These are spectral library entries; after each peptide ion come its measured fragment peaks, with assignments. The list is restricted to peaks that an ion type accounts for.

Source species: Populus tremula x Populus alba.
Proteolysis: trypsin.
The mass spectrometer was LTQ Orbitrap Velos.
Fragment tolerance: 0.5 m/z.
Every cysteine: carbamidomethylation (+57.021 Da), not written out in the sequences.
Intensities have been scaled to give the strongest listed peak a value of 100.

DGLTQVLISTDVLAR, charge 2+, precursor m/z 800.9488
761.56[100%] [y7+] | 874.62[57%] [y8+] | 987.74[52%] [y9+] | 727.63[32%] [b7+] | 674.42[31%] [y6+] | 875.58[30%] [y8+ iso1] | 840.52[27%] [b8+] | 1086.88[26%] [y10+] | 988.73[25%] [y9+ iso1] | 762.56[25%] [y7+ iso1] |
573.39[24%] [y5+] | 597.38[18%] [b6-NH3+] | 614.43[17%] [b6+] | 709.53[17%] [b7-H2O+] | 841.62[13%] [b8+ iso1] | 927.73[13%] [b9+] | 1214.78[10%] [y11+] | 497.33[9%] [b5-H2O+] | 822.49[9%] [b8-H2O+]
Chance of being right: 99%

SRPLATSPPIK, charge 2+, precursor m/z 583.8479
454.37[100%] [y4+ or b4+] | 923.63[68%] [y9+] | 713.50[65%] [y7+] | 1020.75[43%] [b10+] | 714.50[36%] [y7+ iso1] | 574.94[32%] [prec-H2O++] | 924.74[29%] [y9+ iso1] | 1021.69[19%] [b10+ iso1] | 227.12[19%] [b2-NH3+] | 695.52[17%] [y7-H2O+ or b7-H2O+] |
341.23[16%] [b3+] | 244.14[14%] [b2+] | 626.37[12%] [b6+] | 992.68[10%] [a10+] | 826.62[9%] [y8+]
Chance of being right: 99%

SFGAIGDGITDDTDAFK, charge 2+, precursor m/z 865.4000
1254.73[100%] [y12+] | 912.55[85%] [y8+] | 1255.64[56%] [y12+ iso1] | 1197.79[47%] [y11+] | 1082.55[46%] [y10+] | 913.50[32%] [y8+ iso1] | 811.40[27%] [y7+] | 1083.66[27%] [y10+ iso1] | 696.53[25%] [y6+] | 1367.73[21%] [y13+] |
1198.69[18%] [y11+ iso1] | 1368.78[15%] [y13+ iso1] | 1034.59[14%] [b11+] | 648.23[13%] [b7+] | 345.13[13%] [b4-H2O+] | 365.25[13%] [y3+] | 476.40[11%] [b5+] | 458.29[11%] [b5-H2O+] | 448.30[11%] [a5+] | 515.42[10%] [b6-H2O+] |
335.32[9%] [a4+] | 1179.72[9%] [y11-H2O+]
Chance of being right: 99%